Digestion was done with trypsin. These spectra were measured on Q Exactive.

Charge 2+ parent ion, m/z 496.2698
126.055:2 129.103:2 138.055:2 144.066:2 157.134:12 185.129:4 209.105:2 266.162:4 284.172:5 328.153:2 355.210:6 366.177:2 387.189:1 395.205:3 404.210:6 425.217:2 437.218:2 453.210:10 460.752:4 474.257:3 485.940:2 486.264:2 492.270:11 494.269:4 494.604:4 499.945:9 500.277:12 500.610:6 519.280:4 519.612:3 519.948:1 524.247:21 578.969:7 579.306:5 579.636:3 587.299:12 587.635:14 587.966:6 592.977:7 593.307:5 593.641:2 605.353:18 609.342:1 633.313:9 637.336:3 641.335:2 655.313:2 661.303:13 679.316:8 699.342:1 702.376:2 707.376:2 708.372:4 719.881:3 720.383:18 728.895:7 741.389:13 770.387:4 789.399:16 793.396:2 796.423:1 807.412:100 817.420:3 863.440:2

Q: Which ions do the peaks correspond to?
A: 284.172: y2, 355.210: y3, 492.270: y4, 605.353: y5, 720.383: y6, 807.412: y7, 404.210: y7++, 460.752: y8++, 185.129: b2, 387.189: b4, 500.277: b5, 637.336: b6, 708.372: b7, 129.103: y1-H2O, 266.162: y2-H2O, 474.257: y4-H2O, 702.376: y6-H2O, 789.399: y7-H2O, 395.205: y7-H2O++, 157.134: a2, 209.105: int. HA, 366.177: int. DLH, 437.218: int. DLHA, 453.210: int. SDLH

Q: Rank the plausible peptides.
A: ALSDLHAHK
Probability: 0.99

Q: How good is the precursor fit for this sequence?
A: The error is +0.4 ppm relative to the theoretical m/z of 496.2696.